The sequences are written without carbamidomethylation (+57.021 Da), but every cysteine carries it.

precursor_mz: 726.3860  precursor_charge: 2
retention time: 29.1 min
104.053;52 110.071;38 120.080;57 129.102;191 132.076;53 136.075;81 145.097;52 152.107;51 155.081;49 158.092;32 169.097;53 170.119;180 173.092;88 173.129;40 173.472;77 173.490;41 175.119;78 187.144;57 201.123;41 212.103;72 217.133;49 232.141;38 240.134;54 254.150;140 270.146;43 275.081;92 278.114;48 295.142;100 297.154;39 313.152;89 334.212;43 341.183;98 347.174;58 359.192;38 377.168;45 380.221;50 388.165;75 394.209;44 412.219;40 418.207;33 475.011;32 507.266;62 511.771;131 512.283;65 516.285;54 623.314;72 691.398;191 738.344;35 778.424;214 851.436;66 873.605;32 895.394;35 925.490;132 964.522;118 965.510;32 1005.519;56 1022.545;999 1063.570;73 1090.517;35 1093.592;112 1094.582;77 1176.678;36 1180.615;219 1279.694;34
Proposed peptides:
- ATVSAPFGK(+86.04)FQGR - 0.90
Matched intensity: 52%
Bond coverage: 9 of 12
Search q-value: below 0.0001
Order taken from the database: A1-T2, G8-K9, F10-Q11
Assignments: 1022.545 y8, 1180.615 y10, 778.424 y6, 254.150 b3-H2O, 925.490 y7, 511.771 y8 2+, 1093.592 y9, 341.183 b4-H2O, 173.092 b2, 175.119 y1, 507.266 y4, 120.080 immonium F, 1005.519 y8-NH3, 516.285 int PFGK(+86.04), 169.097 int AP, 145.097 a2, 155.081 b2-H2O, 201.123 int TV, 412.219 b5-H2O, 173.129 int TV-CO, 232.141 y2, 359.192 b4, 1279.694 y11, 158.092 y1-NH3

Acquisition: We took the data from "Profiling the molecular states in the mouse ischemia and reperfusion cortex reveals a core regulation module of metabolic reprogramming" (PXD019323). Sample source (organism): Mus musculus. Protein cleavage by trypsin. Fragmentation: HCD; instrument: Q Exactive Plus.